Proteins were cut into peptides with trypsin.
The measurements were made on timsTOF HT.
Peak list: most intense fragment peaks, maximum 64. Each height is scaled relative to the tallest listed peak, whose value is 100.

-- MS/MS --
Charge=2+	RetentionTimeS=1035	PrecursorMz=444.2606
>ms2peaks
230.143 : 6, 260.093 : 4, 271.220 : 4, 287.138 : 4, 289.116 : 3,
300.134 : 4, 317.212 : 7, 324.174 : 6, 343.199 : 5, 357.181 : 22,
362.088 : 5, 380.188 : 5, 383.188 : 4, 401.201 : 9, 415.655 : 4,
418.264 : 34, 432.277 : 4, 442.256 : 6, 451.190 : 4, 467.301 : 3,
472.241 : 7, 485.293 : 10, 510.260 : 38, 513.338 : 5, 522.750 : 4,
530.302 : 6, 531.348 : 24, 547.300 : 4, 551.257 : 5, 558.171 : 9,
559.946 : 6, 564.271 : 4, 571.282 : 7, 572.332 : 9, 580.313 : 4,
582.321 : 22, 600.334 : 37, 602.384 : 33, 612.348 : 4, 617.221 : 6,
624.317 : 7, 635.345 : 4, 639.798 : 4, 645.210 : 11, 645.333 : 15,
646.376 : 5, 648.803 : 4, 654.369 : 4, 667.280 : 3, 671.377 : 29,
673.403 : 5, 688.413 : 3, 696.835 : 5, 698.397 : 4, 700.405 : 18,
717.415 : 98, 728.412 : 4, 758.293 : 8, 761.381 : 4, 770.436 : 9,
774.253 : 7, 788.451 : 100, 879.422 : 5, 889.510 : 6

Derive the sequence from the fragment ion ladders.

From precursor m/z 444.2606 and charge 2+, the neutral mass comes to 886.507 Da.

Starting from water plus a proton (19.018), the y series reads from the C-terminus:
y? 317.212: +298.194 = an open gap
y? 418.264: +101.052 = T
y? 531.348: +113.084 = L/I
y? 602.384: +71.036 = A
y? 717.415: +115.031 = D
y? 788.451: +71.036 = A
MH+ - last y ion: 99.06 = V

The b ladder begins at 1.007 (a proton) and is read from the N-terminus:
b? 357.181: +356.174 = an open gap
b? 770.436: +413.255 = an open gap
Mass difference, last b ion to MH+ minus H2O: 99.07 = V

b 770.436 plus y 317.212 differs from the neutral mass plus two protons by 199.13 = a gap that could be A + K

Combined: VADALT[199.13]V. These steps give only the mass of each gap. L is written for L/I.

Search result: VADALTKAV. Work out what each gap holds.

199.13 Da is KA, whose residues add up to 199.132.
The peptide's calculated mass is 886.512 Da.

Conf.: secure
Matched peaks:
y3+	317.212
b4+	357.181
int. DALT	401.201
y4+	418.264
y5-H2O+	513.338
y5+	531.348
y6+	602.384
y7+	717.415
b8+	770.436
y8+	788.451